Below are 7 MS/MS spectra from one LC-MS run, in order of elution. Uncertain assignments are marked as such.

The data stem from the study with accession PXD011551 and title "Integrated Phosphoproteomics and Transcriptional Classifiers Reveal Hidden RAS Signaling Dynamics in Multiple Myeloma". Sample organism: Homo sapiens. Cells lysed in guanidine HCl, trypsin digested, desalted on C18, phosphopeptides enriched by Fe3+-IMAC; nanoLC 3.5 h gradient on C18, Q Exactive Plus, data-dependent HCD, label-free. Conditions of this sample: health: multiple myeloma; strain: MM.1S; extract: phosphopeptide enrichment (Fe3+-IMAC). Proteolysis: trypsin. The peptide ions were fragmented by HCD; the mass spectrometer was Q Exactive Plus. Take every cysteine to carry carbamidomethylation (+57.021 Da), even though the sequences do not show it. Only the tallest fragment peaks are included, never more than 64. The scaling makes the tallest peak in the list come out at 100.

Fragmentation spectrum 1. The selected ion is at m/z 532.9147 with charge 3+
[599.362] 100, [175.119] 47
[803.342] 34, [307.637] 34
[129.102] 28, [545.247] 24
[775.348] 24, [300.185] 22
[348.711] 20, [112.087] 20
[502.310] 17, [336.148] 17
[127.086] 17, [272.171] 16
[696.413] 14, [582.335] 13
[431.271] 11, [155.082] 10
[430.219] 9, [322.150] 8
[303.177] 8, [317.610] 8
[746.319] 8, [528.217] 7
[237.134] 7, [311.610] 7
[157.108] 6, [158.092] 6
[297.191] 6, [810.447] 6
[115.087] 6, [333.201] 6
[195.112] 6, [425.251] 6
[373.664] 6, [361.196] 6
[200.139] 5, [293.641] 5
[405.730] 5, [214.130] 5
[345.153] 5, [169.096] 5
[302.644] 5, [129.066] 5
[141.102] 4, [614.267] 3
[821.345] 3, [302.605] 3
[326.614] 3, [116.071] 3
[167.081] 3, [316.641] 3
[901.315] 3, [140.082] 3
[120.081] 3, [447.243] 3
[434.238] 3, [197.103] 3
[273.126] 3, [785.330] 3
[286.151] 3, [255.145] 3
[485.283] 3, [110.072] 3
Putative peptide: RGFS(ph)DSGGGPPAKQR [probable]
Modifications: phosphorylation on S4
Calculated monoisotopic mass: 1595.7206 Da
Backbone bonds with an ion: 10 of 14
What each peak is: 175.119 -> y1 | 303.177 -> y2 | 431.271 -> y3 | 502.310 -> y4 | 599.362 -> y5 | 300.185 -> y5++ | 696.413 -> y6 | 348.711 -> y6++ | 810.447 -> y8 | 405.730 -> y8++ | 434.238 -> y9++ | 214.130 -> b2 | 361.196 -> b3 | 901.315 -> b9 | 157.108 -> y1-H2O | 158.092 -> y1-NH3 | 286.151 -> y2-NH3 | 485.283 -> y4-NH3 | 582.335 -> y5-NH3 | 197.103 -> b2-NH3 | 430.219 -> b4-H3PO4 | 545.247 -> b5-H3PO4 | 273.126 -> b5-H3PO4++ | 316.641 -> b6-H3PO4++ | 345.153 -> b7-H3PO4++ | 746.319 -> b8-H3PO4 | 373.664 -> b8-H3PO4++ | 803.342 -> b9-H3PO4 | 333.201 -> a3 | 127.086 -> internal GP-CO | 141.102 -> internal PA-CO | 155.082 -> internal GP | 169.096 -> internal PA | 195.112 -> internal PP | 200.139 -> internal AK | 297.191 -> internal PAK | 425.251 -> internal PAKQ | 112.087 -> imm(R-NH3) | 120.081 -> imm(F)

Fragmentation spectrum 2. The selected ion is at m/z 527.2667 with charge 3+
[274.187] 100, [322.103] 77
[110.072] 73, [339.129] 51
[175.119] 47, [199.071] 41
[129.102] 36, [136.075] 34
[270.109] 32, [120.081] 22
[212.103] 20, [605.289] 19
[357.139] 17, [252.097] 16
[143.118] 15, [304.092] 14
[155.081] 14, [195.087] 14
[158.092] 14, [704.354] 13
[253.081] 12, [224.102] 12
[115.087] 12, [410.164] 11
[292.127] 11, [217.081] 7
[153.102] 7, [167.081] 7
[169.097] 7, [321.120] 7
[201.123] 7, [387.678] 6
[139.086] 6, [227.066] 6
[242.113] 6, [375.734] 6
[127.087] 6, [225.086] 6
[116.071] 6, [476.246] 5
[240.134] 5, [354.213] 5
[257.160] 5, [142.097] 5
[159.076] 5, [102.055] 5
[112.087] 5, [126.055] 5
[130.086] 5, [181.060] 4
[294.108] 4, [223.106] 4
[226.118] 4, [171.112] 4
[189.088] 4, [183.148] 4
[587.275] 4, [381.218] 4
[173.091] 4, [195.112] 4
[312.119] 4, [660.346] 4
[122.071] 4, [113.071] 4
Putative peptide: KKNLS(ph)PGAVESDVR [confident]
Modifications: phosphorylation on S5
Calculated monoisotopic mass: 1578.7767 Da
Backbone bonds with an ion: 7 of 13
What each peak is: 175.119 -> y1 | 274.187 -> y2 | 195.112 -> y3++ | 476.246 -> y4 | 605.289 -> y5 | 704.354 -> y6 | 129.102 -> b2++ | 158.092 -> y1-NH3 | 257.160 -> y2-NH3 | 587.275 -> y5-H2O | 354.213 -> b3-NH3 | 226.118 -> internal PGA | 102.055 -> imm(E) | 112.087 -> imm(R-NH3)

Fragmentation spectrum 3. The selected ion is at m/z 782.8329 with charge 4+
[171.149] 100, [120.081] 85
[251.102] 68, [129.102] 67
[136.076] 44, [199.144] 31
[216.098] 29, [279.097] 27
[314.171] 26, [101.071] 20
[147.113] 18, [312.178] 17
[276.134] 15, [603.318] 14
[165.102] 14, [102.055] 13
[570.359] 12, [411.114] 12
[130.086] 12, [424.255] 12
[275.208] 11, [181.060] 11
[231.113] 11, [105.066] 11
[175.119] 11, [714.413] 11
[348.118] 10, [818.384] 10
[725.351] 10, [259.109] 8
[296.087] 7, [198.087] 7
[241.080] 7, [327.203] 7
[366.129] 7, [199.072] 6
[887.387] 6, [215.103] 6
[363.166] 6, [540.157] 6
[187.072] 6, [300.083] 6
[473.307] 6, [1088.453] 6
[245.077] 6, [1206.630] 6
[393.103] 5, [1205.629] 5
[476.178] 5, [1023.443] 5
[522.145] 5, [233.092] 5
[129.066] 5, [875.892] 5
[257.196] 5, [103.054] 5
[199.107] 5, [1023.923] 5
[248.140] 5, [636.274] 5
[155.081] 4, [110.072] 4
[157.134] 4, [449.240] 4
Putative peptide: VVDYS(ph)QFQESDDADEDYGRDSGPPTKK [possible] / VVDYSQFQES(ph)DDADEDYGRDSGPPTKK [unlikely] / VVDY(ph)SQFQESDDADEDYGRDSGPPTKK [unlikely]
Same sequence; the site is what is uncertain.
What each peak is (first sequence): 147.113 -> y1 | 275.208 -> y2 | 473.307 -> y4 | 570.359 -> y5 | 714.413 -> y7 | 1205.629 -> y11 | 603.318 -> y11++ | 725.351 -> y13++ | 818.384 -> y15++ | 875.892 -> y16++ | 199.144 -> b2 | 314.171 -> b3 | 129.102 -> y1-H2O | 130.086 -> y1-NH3 | 257.196 -> y2-H2O | 171.149 -> a2 | 155.081 -> internal GP | 187.072 -> internal DA | 199.107 -> internal PT | 215.103 -> internal VD | 245.077 -> internal DE | 248.140 -> internal QF-CO | 251.102 -> internal DY-CO | 276.134 -> internal QF | 279.097 -> internal DY | 327.203 -> internal PTK | 424.255 -> internal PPTK | 101.071 -> imm(Q) | 102.055 -> imm(E) | 120.081 -> imm(F) | 136.076 -> imm(Y) | 1206.630 -> y11 13C

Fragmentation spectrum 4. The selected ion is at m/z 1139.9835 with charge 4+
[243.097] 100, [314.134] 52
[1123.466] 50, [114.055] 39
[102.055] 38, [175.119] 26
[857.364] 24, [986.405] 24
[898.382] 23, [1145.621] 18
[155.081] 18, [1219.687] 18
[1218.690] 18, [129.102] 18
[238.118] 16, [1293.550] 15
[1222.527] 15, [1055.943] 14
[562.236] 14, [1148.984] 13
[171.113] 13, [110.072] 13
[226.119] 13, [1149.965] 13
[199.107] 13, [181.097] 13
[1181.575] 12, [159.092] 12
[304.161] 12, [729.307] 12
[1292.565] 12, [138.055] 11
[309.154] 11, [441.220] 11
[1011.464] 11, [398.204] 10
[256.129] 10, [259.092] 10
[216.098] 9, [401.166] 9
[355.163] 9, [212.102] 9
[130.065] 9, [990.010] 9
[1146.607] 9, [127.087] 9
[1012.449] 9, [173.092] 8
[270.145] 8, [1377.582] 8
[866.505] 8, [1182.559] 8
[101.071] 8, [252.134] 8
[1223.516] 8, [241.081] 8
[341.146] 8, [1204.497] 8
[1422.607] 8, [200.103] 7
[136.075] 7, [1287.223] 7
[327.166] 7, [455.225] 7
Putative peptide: (ac)-AEASS(ph)DPGAEEREELLGPTAQWSVEDEEEAVHEQCQHER [possible] / (ac)-AEASSDPGAEEREELLGPT(ph)AQWSVEDEEEAVHEQCQHER [unlikely]
Same sequence; the site is what is uncertain.
What each peak is (first sequence): 175.119 -> y1 | 304.161 -> y2 | 441.220 -> y3 | 729.307 -> y5 | 857.364 -> y6 | 986.405 -> y7 | 1123.466 -> y8 | 562.236 -> y8++ | 1222.527 -> y9 | 1422.607 -> y11 | 1055.943 -> y17++ | 1148.984 -> y18++ | 114.055 -> b1 | 243.097 -> b2 | 314.134 -> b3 | 401.166 -> b4 | 1204.497 -> y19-NH3++ | 127.087 -> internal PG-CO | 155.081 -> internal PG | 171.113 -> internal LG | 173.092 -> internal TA | 181.097 -> internal PT-H2O | 199.107 -> internal PT | 200.103 -> internal AQ | 226.119 -> internal PGA | 238.118 -> internal GPT-H2O | 241.081 -> internal EE-H2O | 252.134 -> internal PTA-H2O | 256.129 -> internal GPT | 259.092 -> internal EE | 270.145 -> internal PTA | 327.166 -> internal GPTA | 341.146 -> internal DPGA | 355.163 -> internal PGAE | 398.204 -> internal PTAQ | 101.071 -> imm(Q) | 102.055 -> imm(E) | 110.072 -> imm(H) | 159.092 -> imm(W)

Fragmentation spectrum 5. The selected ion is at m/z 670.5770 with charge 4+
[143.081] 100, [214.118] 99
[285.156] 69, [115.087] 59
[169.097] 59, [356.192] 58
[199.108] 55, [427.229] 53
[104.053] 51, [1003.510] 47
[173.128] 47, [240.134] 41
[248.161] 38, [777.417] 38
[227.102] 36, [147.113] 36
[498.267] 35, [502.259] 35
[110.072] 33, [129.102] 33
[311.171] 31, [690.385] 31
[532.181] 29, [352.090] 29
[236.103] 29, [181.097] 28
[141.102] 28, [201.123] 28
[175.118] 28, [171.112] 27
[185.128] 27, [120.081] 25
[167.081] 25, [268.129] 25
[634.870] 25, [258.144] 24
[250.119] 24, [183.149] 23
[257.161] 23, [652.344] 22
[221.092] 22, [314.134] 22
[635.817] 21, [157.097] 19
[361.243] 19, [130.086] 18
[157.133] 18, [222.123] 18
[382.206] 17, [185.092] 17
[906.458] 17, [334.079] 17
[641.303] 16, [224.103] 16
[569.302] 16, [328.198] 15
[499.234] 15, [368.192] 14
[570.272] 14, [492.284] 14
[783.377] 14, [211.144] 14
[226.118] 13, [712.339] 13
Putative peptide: AAAAAAAATMALAAPSS(ph)PTPESPTMLTK [possible] / AAAAAAAATMALAAPSSPT(ph)PESPTMLTK [possible] / AAAAAAAATMALAAPS(ph)SPTPESPTMLTK [unlikely]
Same sequence; the site is what is uncertain.
What each peak is (first sequence): 147.113 -> y1 | 248.161 -> y2 | 361.243 -> y3 | 492.284 -> y4 | 690.385 -> y6 | 777.417 -> y7 | 906.458 -> y8 | 1003.510 -> y9 | 502.259 -> y9++ | 143.081 -> b2 | 214.118 -> b3 | 285.156 -> b4 | 356.192 -> b5 | 427.229 -> b6 | 498.267 -> b7 | 569.302 -> b8 | 129.102 -> y1-H2O | 130.086 -> y1-NH3 | 635.817 -> y12-H3PO4++ | 652.344 -> b9-H2O | 783.377 -> b10-H2O | 115.087 -> a2 | 257.161 -> a4 | 328.198 -> a5 | 141.102 -> internal AP-CO | 157.097 -> internal PS-CO | 157.133 -> internal AL-CO | 167.081 -> internal PS-H2O | 169.097 -> internal AP | 171.112 -> internal PT-CO | 181.097 -> internal PT-H2O | 185.092 -> internal PS | 185.128 -> internal AL | 199.108 -> internal PT | 227.102 -> internal PE | 240.134 -> internal AAP | 314.134 -> internal PES | 334.079 -> internal PSS(ph)-H2O | 352.090 -> internal PSS(ph) | 104.053 -> imm(M)

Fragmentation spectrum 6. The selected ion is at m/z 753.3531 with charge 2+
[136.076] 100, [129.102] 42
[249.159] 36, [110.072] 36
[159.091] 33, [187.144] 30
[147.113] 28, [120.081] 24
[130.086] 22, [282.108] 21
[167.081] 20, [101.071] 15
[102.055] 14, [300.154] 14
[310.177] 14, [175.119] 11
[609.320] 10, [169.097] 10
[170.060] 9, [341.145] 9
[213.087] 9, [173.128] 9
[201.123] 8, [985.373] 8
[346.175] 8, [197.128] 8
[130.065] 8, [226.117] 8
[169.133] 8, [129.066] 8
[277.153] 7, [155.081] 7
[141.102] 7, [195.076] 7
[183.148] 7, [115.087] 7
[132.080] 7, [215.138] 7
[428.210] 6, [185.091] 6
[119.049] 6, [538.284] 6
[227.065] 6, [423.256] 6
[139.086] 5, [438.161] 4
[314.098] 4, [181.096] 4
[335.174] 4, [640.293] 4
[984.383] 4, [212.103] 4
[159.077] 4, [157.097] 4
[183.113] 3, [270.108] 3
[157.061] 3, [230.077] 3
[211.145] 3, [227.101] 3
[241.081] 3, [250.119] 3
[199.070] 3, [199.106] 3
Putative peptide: YIS(ph)PDQLADLYK [confident]
Modifications: phosphorylation on S3
Calculated monoisotopic mass: 1504.6851 Da
Backbone bonds with an ion: 6 of 11
What each peak is: 147.113 -> y1 | 310.177 -> y2 | 423.256 -> y3 | 538.284 -> y4 | 609.320 -> y5 | 277.153 -> b2 | 129.102 -> y1-H2O | 130.086 -> y1-NH3 | 346.175 -> b3-H3PO4 | 249.159 -> a2 | 300.154 -> internal LAD | 341.145 -> internal PDQ | 428.210 -> internal DQLA | 640.293 -> internal PDQLAD | 101.071 -> imm(Q) | 136.076 -> imm(Y)

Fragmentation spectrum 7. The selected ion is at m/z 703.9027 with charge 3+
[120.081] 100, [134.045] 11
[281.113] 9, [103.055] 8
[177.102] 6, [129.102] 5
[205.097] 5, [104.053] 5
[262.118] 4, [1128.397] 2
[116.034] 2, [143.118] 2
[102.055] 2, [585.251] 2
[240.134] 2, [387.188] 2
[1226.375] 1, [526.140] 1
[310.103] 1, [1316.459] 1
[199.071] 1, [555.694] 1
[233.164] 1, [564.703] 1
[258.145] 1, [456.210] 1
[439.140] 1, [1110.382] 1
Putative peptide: KEES(ph)EES(ph)DDDMGFGLFD [probable]
Modifications: phosphorylation on S4 and phosphorylation on S7
Calculated monoisotopic mass: 2108.6847 Da
Backbone bonds with an ion: 4 of 16
What each peak is: 134.045 -> y1 | 281.113 -> y2 | 258.145 -> b2 | 387.188 -> b3 | 116.034 -> y1-H2O | 240.134 -> b2-H2O | 456.210 -> b4-H3PO4 | 585.251 -> b5-H3PO4 | 1226.375 -> b10-H3PO4 | 177.102 -> internal GF-CO | 205.097 -> internal GF | 262.118 -> internal GFG | 102.055 -> imm(E) | 104.053 -> imm(M) | 120.081 -> imm(F)